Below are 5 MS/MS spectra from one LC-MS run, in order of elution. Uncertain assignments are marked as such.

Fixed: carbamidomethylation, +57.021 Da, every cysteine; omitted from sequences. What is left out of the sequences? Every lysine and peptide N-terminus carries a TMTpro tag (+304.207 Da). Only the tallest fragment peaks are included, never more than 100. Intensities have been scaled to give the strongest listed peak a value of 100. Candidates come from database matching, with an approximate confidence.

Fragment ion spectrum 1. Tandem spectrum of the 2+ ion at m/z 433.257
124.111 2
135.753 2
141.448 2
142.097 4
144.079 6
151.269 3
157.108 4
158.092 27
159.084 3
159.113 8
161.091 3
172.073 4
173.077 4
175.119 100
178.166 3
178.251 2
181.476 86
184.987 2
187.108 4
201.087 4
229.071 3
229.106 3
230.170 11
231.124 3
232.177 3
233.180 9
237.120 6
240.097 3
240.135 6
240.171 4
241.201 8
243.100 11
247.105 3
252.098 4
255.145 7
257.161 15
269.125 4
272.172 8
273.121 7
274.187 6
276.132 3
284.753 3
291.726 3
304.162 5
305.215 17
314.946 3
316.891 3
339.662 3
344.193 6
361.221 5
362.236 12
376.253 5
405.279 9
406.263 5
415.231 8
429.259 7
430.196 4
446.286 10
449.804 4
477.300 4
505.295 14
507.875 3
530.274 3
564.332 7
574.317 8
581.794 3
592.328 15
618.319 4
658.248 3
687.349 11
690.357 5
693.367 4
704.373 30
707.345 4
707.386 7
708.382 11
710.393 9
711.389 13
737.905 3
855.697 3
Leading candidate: unassigned

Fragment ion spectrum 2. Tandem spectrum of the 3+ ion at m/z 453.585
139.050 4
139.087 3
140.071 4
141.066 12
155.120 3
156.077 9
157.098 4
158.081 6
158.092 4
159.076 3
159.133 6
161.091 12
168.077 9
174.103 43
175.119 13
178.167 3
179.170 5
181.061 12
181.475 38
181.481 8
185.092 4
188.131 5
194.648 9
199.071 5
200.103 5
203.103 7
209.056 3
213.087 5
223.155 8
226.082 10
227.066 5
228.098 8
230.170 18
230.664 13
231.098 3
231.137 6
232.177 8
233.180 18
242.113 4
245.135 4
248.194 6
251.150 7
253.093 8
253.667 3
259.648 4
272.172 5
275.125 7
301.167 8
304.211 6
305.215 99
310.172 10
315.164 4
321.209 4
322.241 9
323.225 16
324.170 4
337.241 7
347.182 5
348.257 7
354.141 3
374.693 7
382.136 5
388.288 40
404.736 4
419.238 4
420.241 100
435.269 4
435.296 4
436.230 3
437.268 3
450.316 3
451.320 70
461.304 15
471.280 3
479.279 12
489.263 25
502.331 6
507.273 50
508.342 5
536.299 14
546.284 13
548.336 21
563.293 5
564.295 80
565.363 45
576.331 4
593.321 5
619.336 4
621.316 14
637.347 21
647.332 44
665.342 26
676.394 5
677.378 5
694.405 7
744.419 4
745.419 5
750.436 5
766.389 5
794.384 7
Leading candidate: DSGTENK, 90%
Intensity explained: 53%; Bonds covered: 6 of 6
What each peak is:
451.320: y1
565.363: y2
694.405: y3
420.241: b1
507.273: b2
564.295: b3
665.342: b4
794.384: b5
548.336: y2-NH3
676.394: y3-H2O
677.378: y3-NH3
489.263: b2-H2O
546.284: b3-H2O
647.332: b4-H2O
479.279: a2
536.299: a3
637.347: a4
766.389: a5
141.066: GT-H2O internal
159.076: GT internal
203.103: TE-CO internal
213.087: TE-H2O internal
231.098: TE internal
305.215: tag ion

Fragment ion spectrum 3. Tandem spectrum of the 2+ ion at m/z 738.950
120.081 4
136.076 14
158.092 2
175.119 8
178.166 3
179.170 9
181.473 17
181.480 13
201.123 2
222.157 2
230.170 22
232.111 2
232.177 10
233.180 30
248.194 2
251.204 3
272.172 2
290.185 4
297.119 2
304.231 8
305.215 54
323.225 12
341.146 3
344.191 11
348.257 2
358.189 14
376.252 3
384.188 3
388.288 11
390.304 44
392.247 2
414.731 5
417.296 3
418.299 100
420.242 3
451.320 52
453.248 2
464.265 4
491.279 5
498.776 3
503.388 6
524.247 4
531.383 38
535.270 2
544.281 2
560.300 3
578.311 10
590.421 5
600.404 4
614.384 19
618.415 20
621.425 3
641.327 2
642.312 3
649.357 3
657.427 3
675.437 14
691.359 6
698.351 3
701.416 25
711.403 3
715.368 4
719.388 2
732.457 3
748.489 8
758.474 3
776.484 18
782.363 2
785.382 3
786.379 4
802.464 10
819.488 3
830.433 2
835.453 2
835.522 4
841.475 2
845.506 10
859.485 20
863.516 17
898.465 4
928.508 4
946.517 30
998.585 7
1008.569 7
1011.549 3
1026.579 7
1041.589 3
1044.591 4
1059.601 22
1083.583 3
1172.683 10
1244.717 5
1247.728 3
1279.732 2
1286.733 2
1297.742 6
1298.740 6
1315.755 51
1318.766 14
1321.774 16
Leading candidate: LLTGSSYK, 50%
What each peak is:
451.320: y1
614.384: y2
701.416: y3
946.517: y6
1059.601: y7
418.299: b1
531.383: b2
776.484: b5
863.516: b6
1026.579: b7
928.508: y6-H2O
1041.589: y7-H2O
758.474: b5-H2O
845.506: b6-H2O
1008.569: b7-H2O
390.304: a1
503.388: a2
748.489: a5
835.522: a6
998.585: a7
136.076: immonium Y
305.215: tag ion

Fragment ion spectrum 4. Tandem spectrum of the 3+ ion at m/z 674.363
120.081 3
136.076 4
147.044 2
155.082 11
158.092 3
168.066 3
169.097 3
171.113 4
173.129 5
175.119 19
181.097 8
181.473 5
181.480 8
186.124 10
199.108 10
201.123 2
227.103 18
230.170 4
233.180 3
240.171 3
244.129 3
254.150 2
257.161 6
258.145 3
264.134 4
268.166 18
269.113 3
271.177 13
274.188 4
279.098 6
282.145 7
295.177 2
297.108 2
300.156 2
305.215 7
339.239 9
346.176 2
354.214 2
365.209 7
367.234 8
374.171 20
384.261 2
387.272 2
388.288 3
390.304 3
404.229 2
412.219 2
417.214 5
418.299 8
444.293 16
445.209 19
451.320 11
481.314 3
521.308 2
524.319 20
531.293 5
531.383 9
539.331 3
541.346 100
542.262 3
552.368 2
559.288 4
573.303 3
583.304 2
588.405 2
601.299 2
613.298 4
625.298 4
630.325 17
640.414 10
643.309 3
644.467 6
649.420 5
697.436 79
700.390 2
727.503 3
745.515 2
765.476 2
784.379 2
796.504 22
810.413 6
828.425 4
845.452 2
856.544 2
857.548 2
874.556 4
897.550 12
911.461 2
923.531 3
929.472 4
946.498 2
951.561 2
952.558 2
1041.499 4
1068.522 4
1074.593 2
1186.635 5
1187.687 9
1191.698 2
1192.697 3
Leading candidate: no confident match

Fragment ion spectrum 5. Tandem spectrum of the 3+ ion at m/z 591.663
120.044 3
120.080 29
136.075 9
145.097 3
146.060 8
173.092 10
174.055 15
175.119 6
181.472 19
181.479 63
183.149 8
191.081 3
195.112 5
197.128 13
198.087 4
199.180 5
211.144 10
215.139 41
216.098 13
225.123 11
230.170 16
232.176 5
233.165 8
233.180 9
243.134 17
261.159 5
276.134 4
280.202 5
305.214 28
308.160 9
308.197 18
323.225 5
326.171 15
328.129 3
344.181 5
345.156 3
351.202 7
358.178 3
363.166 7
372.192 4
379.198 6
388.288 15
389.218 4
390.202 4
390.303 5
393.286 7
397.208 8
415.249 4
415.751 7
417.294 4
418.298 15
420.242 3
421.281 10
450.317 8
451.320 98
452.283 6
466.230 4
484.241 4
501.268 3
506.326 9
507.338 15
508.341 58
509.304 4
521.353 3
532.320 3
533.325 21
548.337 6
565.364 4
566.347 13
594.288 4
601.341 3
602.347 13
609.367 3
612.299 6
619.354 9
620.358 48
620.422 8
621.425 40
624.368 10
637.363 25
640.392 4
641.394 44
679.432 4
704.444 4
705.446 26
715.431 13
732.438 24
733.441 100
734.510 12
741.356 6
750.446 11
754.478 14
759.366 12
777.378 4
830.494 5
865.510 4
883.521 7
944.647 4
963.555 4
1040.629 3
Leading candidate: unknown

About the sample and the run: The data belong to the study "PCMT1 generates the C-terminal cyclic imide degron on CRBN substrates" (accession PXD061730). Organisms in this study: Homo sapiens and Mus musculus. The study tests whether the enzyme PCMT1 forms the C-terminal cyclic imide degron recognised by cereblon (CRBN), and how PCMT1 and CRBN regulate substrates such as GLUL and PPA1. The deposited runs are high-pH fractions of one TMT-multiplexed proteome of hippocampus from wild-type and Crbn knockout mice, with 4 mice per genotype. Sample details: run type: fraction series; material: hippocampus; tmt channels: wild type and Crbn knockout mice (4 each); fraction: 7. Proteins were cut into peptides with trypsin. Fragmentation by HCD; spectra measured on Orbitrap Eclipse.